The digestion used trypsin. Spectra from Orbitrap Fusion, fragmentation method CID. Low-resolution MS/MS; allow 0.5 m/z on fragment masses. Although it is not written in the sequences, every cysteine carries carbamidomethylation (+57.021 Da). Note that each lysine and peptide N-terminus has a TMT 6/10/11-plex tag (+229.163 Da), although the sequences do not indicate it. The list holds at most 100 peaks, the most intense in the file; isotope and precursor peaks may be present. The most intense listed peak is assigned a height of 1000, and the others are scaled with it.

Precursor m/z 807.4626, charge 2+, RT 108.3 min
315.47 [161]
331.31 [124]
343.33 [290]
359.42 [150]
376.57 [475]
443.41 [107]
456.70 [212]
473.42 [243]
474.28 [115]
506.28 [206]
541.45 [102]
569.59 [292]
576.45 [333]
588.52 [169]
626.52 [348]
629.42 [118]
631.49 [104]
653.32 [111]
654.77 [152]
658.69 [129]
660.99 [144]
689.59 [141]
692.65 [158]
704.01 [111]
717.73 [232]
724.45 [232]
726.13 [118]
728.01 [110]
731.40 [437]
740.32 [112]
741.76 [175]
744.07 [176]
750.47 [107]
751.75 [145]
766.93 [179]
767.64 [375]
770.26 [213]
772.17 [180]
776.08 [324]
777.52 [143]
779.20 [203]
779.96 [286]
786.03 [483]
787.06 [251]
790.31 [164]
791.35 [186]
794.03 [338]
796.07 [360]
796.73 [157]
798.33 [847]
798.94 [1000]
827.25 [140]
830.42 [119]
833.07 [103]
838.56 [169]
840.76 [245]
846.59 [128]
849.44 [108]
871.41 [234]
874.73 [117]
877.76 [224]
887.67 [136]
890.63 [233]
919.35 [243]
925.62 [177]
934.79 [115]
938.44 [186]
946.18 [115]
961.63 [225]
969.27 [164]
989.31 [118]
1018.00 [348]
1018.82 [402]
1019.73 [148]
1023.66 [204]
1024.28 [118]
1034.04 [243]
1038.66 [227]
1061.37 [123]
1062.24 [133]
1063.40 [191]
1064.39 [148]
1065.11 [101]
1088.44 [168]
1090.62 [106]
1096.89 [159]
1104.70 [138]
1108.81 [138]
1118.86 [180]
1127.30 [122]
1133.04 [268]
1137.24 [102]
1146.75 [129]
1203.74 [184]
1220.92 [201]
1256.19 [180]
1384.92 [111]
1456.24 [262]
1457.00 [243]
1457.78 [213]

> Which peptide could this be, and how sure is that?
EFFANSITVK, near certain, 99%

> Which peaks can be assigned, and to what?
331.31 (a1), 359.42 (b1 or y1-NH3), 376.57 (y1), 506.28 (b2), 576.45 (y3), 653.32 (b3), 689.59 (y4), 724.45 (b4), 798.94 (parent-H2O²⁺), 838.56 (b5), 890.63 (y6), 925.62 (b6), 961.63 (y7), 1038.66 (b7), 1108.81 (y8)

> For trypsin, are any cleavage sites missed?
Zero.

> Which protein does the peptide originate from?
DnaJ homolog subfamily C member 28 (Dnajc28, Q8VCE1), residues 177 to 186.

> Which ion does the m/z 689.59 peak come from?
m/z 689.59 is assigned as y4, that is, the last 4 residues (ITVK), charge 1+.

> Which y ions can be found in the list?
y1, y3, y4, y6, y7 and y8.